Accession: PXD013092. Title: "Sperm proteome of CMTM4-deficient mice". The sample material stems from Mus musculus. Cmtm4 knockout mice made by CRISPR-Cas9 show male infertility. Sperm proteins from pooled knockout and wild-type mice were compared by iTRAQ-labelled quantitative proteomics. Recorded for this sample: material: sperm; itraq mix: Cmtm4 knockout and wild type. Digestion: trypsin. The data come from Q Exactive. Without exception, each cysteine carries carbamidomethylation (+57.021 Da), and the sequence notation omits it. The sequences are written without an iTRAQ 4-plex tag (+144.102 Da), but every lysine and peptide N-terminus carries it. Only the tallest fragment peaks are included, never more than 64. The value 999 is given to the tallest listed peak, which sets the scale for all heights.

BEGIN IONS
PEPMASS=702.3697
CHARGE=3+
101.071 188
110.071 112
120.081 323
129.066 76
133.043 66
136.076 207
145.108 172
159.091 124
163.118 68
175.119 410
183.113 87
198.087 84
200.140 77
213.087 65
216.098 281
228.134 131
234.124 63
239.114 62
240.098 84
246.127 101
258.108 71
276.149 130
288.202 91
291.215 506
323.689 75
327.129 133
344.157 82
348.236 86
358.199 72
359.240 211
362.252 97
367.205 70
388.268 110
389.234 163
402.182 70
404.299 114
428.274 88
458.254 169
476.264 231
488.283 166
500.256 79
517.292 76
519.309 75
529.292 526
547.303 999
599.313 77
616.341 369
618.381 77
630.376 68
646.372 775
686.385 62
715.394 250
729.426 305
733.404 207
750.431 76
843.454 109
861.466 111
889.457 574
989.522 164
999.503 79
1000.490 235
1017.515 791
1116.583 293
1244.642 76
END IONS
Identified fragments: {"547.30": "b4", "1017.52": "y8", "646.37": "b5", "889.46": "y7", "529.29": "b4-H2O", "175.12": "y1", "616.34": "y5", "729.43": "y6", "1116.58": "y9", "216.10": "int. SQ", "715.39": "b6-H2O", "1000.49": "y8-NH3", "476.26": "b3", "359.24": "y3", "733.40": "b6", "101.07": "Q immonium", "145.11": "whole tag", "458.25": "b3-H2O", "488.28": "y4", "989.52": "b8", "389.23": "b2", "228.13": "int. QV", "276.15": "b1", "861.47": "b7", "843.45": "b7-H2O", "288.20": "y2", "240.10": "int. QE-H2O", "198.09": "int. SQ-H2O", "344.16": "int. SQQ", "999.50": "y8-H2O", "500.26": "y8-H2O 2+", "200.14": "int. QV-CO", "618.38": "a5", "599.31": "y5-NH3", "1244.64": "y10", "519.31": "a4", "258.11": "int. QE", "402.18": "int. QCI", "133.04": "C(cam) immonium"}
Peptide candidates:
* MLSAVSQQVQCIQEALR (0.99)
Mods: only the fixed ones; Formula: C85[13C]3H153N26[15N]O28S2; Monoisotopic mass: 2104.0891 Da; Mass error: -0.9 ppm; Backbone bonds with an ion: 16 of 16; Neutral mass: 2104.087 Da; Residues the ladder does not order: none